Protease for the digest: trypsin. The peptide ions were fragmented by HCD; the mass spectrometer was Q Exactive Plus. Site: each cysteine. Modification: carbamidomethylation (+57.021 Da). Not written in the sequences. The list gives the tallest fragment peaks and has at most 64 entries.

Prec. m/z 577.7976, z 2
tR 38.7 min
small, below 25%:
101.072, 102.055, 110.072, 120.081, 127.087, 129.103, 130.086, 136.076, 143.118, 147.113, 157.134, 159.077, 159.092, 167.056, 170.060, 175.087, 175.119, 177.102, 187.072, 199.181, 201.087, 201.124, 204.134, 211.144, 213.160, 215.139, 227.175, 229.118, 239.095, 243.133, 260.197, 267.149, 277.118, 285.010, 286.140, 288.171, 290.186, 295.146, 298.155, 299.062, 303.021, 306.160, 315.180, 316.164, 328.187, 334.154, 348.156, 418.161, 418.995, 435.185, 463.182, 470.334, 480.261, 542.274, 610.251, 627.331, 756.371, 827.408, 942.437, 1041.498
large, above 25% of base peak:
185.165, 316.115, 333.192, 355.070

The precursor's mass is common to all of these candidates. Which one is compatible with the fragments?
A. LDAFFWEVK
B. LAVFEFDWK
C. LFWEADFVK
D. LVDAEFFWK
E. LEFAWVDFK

Answer: D
Count the b and y ions that match: 3 for A, 3 for B, 2 for C, 10 for D and 3 for E.

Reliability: high, 99%
Peaks accounted for: 102.055 imm E | 120.081 imm F | 129.103 y1-H2O | 130.086 y1-NH3 | 147.113 y1 | 159.077 DA-CO internal | 159.092 imm W | 185.165 a2 | 187.072 DA internal | 201.087 AE internal | 213.160 b2 | 267.149 FF-CO internal | 277.118 EF internal | 286.140 VDA internal | 295.146 FF internal | 306.160 FW-CO internal | 315.180 y2-H2O | 316.115 DAE internal | 316.164 y2-NH3 | 328.187 b3 | 333.192 y2 | 334.154 FW internal | 348.156 AEF internal | 463.182 DAEF internal | 480.261 y3 | 627.331 y4 | 756.371 y5 | 827.408 y6 | 942.437 y7 | 1041.498 y8